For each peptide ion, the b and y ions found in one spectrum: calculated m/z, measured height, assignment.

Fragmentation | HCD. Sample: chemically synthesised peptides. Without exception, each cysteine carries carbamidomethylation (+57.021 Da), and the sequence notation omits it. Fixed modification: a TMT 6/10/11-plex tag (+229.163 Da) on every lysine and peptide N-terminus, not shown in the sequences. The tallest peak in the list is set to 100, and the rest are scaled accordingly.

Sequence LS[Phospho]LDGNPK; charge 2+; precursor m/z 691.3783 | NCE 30
343.254, 47 b1
376.276, 43 y1
473.328, 100 y2
510.253, 13 b2
587.371, 6 y3
644.393, 100 y4
738.364, 31 b4
759.420, 26 y5
872.504, 33 y6
909.428, 19 b6

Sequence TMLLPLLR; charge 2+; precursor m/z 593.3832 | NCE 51
175.119, 80 y1
288.203, 8 y2
331.218, 44 b1
401.287, 2 y3
462.258, 93 b2
498.340, 19 y4
575.342, 100 b3
611.424, 5 y5
688.427, 37 b4
724.508, 3 y6
855.548, 2 y7

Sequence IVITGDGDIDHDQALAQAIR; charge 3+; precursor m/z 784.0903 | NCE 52
175.119, 41 y1
288.203, 5 y2
343.254, 100 b1
359.240, 6 y3
442.323, 86 b2
487.299, 4 y4
555.407, 28 b3
558.336, 8 y5
656.454, 8 b4
671.420, 6 y6
713.476, 3 b5
740.878, 3 b12++
742.457, 4 y7
828.503, 5 b6
870.516, 9 y8
885.524, 2 b7
985.543, 4 y9
1000.551, 8 b8
1122.601, 1 y10
1228.662, 2 b10

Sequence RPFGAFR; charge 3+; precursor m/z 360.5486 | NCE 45
175.119, 100 y1
193.639, 9 b1++
242.166, 2 b2++
315.700, 4 b3++
322.187, 22 y2
344.211, 10 b4++
347.687, 1 y6++
379.729, 1 b5++
386.271, 3 b1
393.224, 12 y3
450.246, 47 y4
597.314, 24 y5
687.414, 4 b4
694.367, 17 y6

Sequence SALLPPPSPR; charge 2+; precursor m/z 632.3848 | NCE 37
175.119, 8 y1
272.172, 11 y2
317.202, 19 b1
359.204, 1 y3
388.239, 38 b2
456.257, 6 y4
501.323, 83 b3
553.309, 13 y5
614.407, 100 b4
650.362, 81 y6
711.460, 5 b5
763.446, 16 y7
876.530, 12 y8
947.567, 14 y9
992.598, 2 b8

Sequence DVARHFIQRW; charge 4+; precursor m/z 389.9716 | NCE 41
205.097, 9 y1
336.206, 100 b4++
345.197, 91 b1
361.198, 16 y2
404.735, 20 b5++
444.266, 51 b2
478.269, 3 b6++
489.257, 56 y3
515.303, 51 b3
602.341, 24 y4
671.404, 34 b4
749.409, 8 y5
808.463, 2 b5
886.468, 3 y6

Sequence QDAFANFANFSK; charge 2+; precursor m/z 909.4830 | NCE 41
358.229, 26 b1
376.276, 25 y1
463.308, 25 y2
473.256, 100 b2
544.293, 46 b3
610.376, 14 y3
673.359, 1 y10++
691.361, 36 b4
724.419, 14 y4
762.398, 21 b5
795.456, 10 y5
876.441, 31 b6
942.525, 5 y6
1023.510, 9 b7
1056.568, 5 y7
1094.547, 5 b8
1127.605, 3 y8
1208.590, 4 b9
1345.710, 1 y10

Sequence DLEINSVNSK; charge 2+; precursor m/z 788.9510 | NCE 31
345.197, 64 b1
376.276, 26 y1
458.281, 36 b2
463.308, 30 y2
577.351, 52 y3
587.324, 100 b3
676.419, 21 y4
700.408, 49 b4
763.451, 36 y5
814.451, 32 b5
877.494, 55 y6
901.483, 21 b6
990.578, 35 y7
1000.551, 18 b7
1114.594, 12 b8
1119.621, 20 y8
1201.626, 6 b9
1232.705, 20 y9

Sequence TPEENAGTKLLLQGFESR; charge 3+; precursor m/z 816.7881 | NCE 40
175.119, 45 y1
262.151, 75 y2
331.218, 100 b1
391.194, 6 y3
538.262, 6 y4
557.313, 19 b3
595.283, 25 y5
686.356, 21 b4
693.885, 34 b9++
710.430, 7 y10++
723.342, 20 y6
750.427, 29 b10++
760.954, 6 y11++
789.464, 15 y12++
800.399, 17 b5
806.969, 27 b11++
824.983, 11 y13++
836.426, 33 y7
863.511, 12 b12++
871.436, 9 b6
882.004, 15 y14++
927.540, 11 b13++
928.457, 6 b7
946.526, 14 y15++
949.510, 32 y8
956.051, 7 b14++
1011.047, 6 y16++
1029.505, 9 b8
1059.573, 62 y17++
1062.594, 24 y9
1094.107, 4 b16++
1137.623, 11 b17++
1419.852, 7 y10
1577.921, 8 y12
1648.958, 3 y13
1763.001, 2 y14

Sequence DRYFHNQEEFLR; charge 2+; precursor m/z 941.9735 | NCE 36
175.119, 100 y1
288.203, 10 y2
345.197, 32 b1
435.271, 36 y3
501.298, 19 b2
564.314, 32 y4
595.799, 18 b7++
660.320, 23 b8++
724.841, 70 b9++
769.879, 76 y11++
798.376, 40 b10++
854.918, 25 b11++
935.458, 14 y7
948.489, 12 b5
1072.517, 14 y8
1219.585, 14 y9
1382.649, 16 y10

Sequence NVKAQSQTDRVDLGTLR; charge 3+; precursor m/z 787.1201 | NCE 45
175.119, 100 y1
288.203, 10 y2
344.213, 68 b1
389.251, 3 y3
400.773, 8 b3++
436.292, 4 b4++
443.282, 25 b2
446.272, 9 y4
465.280, 9 y8++
500.321, 7 b5++
543.837, 4 b6++
559.356, 83 y5
607.867, 6 b7++
658.390, 3 b8++
674.383, 9 y6
715.904, 8 b9++
773.452, 9 y7
800.539, 6 b3
901.002, 3 b12++
1093.121, 3 b16++

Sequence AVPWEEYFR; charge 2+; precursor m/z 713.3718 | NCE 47
175.119, 37 y1
301.207, 100 b1
322.187, 9 y2
400.276, 62 b2
485.251, 13 y3
497.328, 3 b3
614.293, 10 y4
683.408, 9 b4
743.336, 3 y5
812.450, 6 b5
929.415, 3 y6
941.493, 2 b6
1026.468, 7 y7
1125.536, 1 y8

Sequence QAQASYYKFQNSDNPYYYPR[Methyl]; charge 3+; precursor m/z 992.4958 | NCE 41
120.081, 9 imm. F
189.135, 36 y1
286.187, 32 y2
358.229, 100 b1
429.266, 65 b2
449.251, 18 y3
557.324, 69 b3
612.314, 14 y4
628.362, 40 b4
699.893, 34 b8++
715.394, 45 b5
773.427, 7 b9++
775.377, 4 y5
837.456, 12 b10++
872.430, 24 y6
878.457, 23 b6
986.473, 56 y7
995.507, 13 b13++
1041.520, 20 b7
1052.529, 18 b14++
1188.532, 8 y9
1302.575, 6 y10

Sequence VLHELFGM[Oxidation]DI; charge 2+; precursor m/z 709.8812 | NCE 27
247.129, 4 y2
329.239, 3 b1
394.164, 10 y3
411.258, 22 b5++
442.323, 6 b2
451.186, 14 y4
484.792, 16 b6++
513.303, 33 b7++
579.382, 14 b3
586.820, 54 b8++
598.254, 18 y5
644.334, 100 b9++
708.424, 24 b4
711.338, 6 y6
821.508, 37 b5
840.381, 3 y7
968.577, 27 b6
977.440, 2 y8
1025.598, 8 b7
1090.524, 1 y9